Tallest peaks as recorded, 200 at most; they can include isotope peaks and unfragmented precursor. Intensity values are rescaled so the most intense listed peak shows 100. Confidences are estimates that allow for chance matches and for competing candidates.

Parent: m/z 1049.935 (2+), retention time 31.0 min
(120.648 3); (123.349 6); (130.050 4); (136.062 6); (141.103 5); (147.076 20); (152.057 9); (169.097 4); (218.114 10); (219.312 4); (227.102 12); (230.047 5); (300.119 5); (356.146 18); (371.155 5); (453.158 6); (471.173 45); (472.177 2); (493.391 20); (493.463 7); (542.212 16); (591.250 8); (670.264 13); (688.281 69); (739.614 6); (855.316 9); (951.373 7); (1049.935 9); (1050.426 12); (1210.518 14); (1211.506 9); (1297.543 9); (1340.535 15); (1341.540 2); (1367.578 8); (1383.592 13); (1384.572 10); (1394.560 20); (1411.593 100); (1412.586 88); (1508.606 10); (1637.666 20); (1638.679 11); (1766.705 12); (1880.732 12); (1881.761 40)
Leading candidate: APSDGYYRGNESNPEEDAQ (very high)
Intensity explained: 79%
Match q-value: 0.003
Protein match: Synaptic vesicle glycoprotein 2B (SV2B, Q7L1I2)
Marked peaks: y1-NH3 at 130.05, a2 at 141.10, y1 at 147.08, b2 at 169.10, y2 at 218.11, int. PE at 227.10, int. PSD at 300.12, int. PEE at 356.15, b4 at 371.16, int. PEED at 471.17, int. PEED 13C at 472.18, int. PEEDA at 542.21, b6 at 591.25, y6-H2O at 670.26, y6 at 688.28, prec²⁺ at 1049.94, b11 at 1210.52, b12 at 1297.54, a13 at 1383.59, b13-NH3 at 1394.56, b13 at 1411.59, b13 13C at 1412.59, y13 at 1508.61, b15 at 1637.67, b15 13C at 1638.68, b16 at 1766.71, b17 at 1881.76

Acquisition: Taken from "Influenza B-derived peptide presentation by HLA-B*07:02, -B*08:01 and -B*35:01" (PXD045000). Source organism: Homo sapiens. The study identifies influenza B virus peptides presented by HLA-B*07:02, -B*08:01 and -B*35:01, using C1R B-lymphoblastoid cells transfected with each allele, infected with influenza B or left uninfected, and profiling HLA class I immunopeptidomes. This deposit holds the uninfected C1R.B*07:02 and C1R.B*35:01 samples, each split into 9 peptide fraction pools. Conditions of this sample: strain: C1R.B*35:01; material: B-lymphoblastoid cells; genotype: transfected with HLA-B*35:01; treatment: uninfected; extract: HLA class I peptides immunopurified with W6/32 antibody; fraction: pool 7. The peptides were measured without protease digestion. MS/MS acquired on Q Exactive.